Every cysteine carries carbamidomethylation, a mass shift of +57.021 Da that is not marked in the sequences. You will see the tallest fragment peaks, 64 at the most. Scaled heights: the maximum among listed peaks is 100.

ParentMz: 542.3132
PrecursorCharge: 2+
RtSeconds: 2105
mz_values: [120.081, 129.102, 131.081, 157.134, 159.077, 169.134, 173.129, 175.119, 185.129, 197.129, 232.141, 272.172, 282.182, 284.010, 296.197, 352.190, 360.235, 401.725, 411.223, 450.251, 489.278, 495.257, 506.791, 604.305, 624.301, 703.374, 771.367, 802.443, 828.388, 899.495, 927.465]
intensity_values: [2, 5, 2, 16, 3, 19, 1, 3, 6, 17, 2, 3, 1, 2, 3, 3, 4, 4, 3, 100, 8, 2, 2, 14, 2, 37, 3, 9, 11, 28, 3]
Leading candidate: ALPVVDEKGR
Posterior probability: 0.99
Mass error: +3.2 ppm
Intensity explained: 88%
Backbone bonds with an ion: 9 of 9
From protein: 5'-AMP-activated protein kinase subunit gamma-1 (PRKAG1, P54619)
Location: 227-236
Species: Homo sapiens
Order taken from the database: none
Assignments: 450.251 [y8(2+)], 703.374 [y6], 899.495 [y8], 169.134 [int(PV-CO)], 197.129 [int(PV)], 157.134 [a2], 604.305 [y5], 802.443 [y7], 489.278 [y4], 185.129 [b2], 401.725 [y7(2+)], 360.235 [y3], 352.190 [y6(2+)], 175.119 [y1], 411.223 [int(PVVD)], 296.197 [int(PVV)], 506.791 [y9(2+)], 232.141 [y2], 282.182 [b3]

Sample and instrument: Organism: Homo sapiens. Fragmentation type: HCD.